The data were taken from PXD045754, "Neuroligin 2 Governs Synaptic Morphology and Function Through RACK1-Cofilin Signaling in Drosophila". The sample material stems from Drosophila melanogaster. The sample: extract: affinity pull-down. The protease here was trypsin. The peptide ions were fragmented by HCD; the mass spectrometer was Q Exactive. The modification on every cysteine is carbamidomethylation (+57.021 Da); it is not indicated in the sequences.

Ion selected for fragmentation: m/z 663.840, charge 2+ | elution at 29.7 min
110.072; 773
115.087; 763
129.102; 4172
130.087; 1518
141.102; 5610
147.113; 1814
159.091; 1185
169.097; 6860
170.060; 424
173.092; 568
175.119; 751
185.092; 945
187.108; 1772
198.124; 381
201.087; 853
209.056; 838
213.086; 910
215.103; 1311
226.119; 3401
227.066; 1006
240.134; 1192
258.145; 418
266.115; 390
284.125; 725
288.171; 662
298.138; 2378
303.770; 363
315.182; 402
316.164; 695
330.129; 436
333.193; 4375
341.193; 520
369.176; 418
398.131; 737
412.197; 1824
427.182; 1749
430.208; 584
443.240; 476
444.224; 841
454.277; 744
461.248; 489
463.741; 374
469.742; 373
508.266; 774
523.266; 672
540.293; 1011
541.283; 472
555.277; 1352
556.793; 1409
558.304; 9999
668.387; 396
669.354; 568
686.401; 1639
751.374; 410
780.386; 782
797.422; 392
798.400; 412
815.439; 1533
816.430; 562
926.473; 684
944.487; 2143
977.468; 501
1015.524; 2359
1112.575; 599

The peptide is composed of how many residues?
The peptide has 11 residues.

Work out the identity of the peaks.
m/z 558.30: y4
m/z 169.10: int PA
m/z 141.10: int PA-CO
m/z 333.19: y2
m/z 129.10: y1-H2O
m/z 226.12: int PQ
m/z 298.14: int PAE
m/z 1015.52: y8
m/z 944.49: y7
m/z 412.20: int PQW
m/z 147.11: y1
m/z 187.11: a2
m/z 427.18: int PAEE
m/z 686.40: y5
m/z 815.44: y6
m/z 130.09: y1-NH3
m/z 556.79: y9^2+
m/z 555.28: int PAEEK
m/z 215.10: b2
m/z 240.13: int EK-H2O
m/z 159.09: immonium W
m/z 540.29: y4-H2O
m/z 185.09: int DP-CO
m/z 213.09: int DP
m/z 201.09: int AE
m/z 444.22: y3-NH3
m/z 508.27: y8^2+
m/z 284.13: int DPA
m/z 316.16: y2-NH3
m/z 926.47: y7-H2O
m/z 1112.58: y9
m/z 173.09: int AE-CO
m/z 977.47: b9-NH3
m/z 461.25: y3
m/z 443.24: y3-H2O
m/z 541.28: y4-NH3
m/z 330.13: int AEE
m/z 258.15: int EK
m/z 315.18: y2-H2O
m/z 797.42: y6-H2O
m/z 198.12: int PQ-CO
m/z 463.74: y7-H2O^2+

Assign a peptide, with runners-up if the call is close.
VDPAEEKPQWK [very strong]

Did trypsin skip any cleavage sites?
No, none.